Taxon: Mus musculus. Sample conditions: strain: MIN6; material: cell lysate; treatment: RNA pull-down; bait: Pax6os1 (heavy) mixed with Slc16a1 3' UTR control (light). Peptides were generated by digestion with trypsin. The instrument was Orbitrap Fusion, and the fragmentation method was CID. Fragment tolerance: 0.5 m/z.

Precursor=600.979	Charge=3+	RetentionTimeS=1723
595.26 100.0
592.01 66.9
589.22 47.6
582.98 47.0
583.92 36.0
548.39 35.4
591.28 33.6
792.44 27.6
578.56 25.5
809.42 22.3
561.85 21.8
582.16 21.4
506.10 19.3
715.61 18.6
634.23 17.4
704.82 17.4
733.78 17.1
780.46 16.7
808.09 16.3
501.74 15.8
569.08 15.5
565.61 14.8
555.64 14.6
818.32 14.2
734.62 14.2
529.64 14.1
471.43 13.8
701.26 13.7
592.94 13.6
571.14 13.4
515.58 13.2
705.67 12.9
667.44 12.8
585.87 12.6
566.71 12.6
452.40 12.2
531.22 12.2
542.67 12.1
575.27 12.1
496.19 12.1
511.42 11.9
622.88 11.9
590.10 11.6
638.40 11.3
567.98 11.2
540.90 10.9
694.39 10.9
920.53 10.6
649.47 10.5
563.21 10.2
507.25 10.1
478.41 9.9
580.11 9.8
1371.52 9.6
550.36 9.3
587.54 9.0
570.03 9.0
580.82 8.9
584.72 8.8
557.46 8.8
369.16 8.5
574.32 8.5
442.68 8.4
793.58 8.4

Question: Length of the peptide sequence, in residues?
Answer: The peptide is 15 residues long.

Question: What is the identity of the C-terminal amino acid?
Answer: R, arginine.

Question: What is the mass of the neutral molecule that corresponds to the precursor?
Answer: It is 1799.915 Da, since (m/z − 1.00728) × 3 gives that value.

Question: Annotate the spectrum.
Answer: {"369.16": "y3 +ALR[Label:13C(6)15N(4)]", "506.10": "y4 +H", "634.23": "y5 +Q", "792.44": "y7 +SA", "920.53": "y8 +Q", "511.42": "y9^2 +T", "567.98": "y10^2 +I", "667.44": "b5", "780.46": "b6 +I", "548.39": "b9^2 +TQS", "478.41": "b12^3 +AQH", "595.26": "p-H2O^3", "793.58": "y7 13C"}

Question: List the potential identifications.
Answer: QQR[Label:13C(6)15N(4)]EDITQSAQHALR[Label:13C(6)15N(4)], probability 0.99

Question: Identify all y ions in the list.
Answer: y3, y4, y5, y7, y8, y9 and y10.

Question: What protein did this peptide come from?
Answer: Interleukin enhancer-binding factor 3 (Ilf3, Q9Z1X4), residues 309 to 323.

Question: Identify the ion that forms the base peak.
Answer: That's p-H2O^3 at m/z 595.26, in other words the whole peptide after loss of water.